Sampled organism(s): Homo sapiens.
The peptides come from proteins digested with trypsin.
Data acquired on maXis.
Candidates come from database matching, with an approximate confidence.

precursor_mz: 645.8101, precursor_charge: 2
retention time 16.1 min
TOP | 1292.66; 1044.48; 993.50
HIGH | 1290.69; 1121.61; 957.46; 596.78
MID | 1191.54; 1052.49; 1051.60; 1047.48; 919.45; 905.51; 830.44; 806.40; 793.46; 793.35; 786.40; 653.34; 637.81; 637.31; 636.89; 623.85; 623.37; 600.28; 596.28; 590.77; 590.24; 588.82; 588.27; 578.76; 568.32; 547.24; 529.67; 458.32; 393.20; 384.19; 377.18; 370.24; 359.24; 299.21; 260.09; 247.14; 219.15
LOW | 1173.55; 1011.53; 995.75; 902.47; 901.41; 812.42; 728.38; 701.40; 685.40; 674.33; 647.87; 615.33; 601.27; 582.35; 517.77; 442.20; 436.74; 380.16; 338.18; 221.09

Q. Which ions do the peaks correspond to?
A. {"b2": 247.14, "internal-SGD": 260.09, "y2": 338.18, "y6-H2O++": 384.19, "y6++": 393.20, "y7-NH3++": 442.20, "y10++": 596.28, "y4": 600.28, "prec-NH3++": 637.31, "y5": 728.38, "y8": 957.46, "y9": 1044.48, "y10-H2O": 1173.55, "y10": 1191.54}

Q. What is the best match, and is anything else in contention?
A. VFSGDGKDFYR [almost certain]

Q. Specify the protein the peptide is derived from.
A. Complement component C7 (C7, P10643), residues 168 to 178.

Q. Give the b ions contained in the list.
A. b2.